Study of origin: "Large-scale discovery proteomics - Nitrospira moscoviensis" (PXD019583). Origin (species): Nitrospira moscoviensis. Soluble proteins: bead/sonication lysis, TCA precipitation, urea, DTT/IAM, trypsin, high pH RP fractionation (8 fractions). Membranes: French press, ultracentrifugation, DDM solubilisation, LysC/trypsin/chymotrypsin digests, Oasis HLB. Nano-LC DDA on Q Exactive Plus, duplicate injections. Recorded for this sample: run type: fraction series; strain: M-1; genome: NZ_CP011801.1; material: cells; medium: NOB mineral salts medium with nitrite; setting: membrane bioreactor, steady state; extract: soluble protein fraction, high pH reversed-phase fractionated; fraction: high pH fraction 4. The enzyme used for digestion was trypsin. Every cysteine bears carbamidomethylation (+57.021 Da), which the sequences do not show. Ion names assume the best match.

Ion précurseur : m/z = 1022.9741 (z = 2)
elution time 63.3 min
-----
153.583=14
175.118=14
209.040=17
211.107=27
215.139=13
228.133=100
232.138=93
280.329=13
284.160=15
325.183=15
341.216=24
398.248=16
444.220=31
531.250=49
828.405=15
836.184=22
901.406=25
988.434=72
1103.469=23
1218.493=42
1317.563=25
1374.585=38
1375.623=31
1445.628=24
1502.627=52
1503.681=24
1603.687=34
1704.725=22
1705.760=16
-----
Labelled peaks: [(175.118, "y1 +R"), (232.138, "y2 +G"), (444.220, "y4 +PD"), (531.250, "y5 +S"), (901.406, "y8 +PSW"), (988.434, "y9 +S"), (1103.469, "y10 +D"), (1218.493, "y11 +D"), (1317.563, "y12 +V"), (1374.585, "y13 +G"), (1445.628, "y14 +A"), (1502.627, "y15 +G"), (1603.687, "y16 +T"), (1704.725, "y17 +T"), (228.133, "b2 +VQ"), (341.216, "b3 +L"), (211.107, "b2-NH3"), (215.139, "LT internal")]
Best match: VQLTTGAGVDDSPSWSPDGR
Match confidence: very high, 99%
Calculated mass: 2043.9498 Da; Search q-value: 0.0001; Taxon: Nitrospira moscoviensis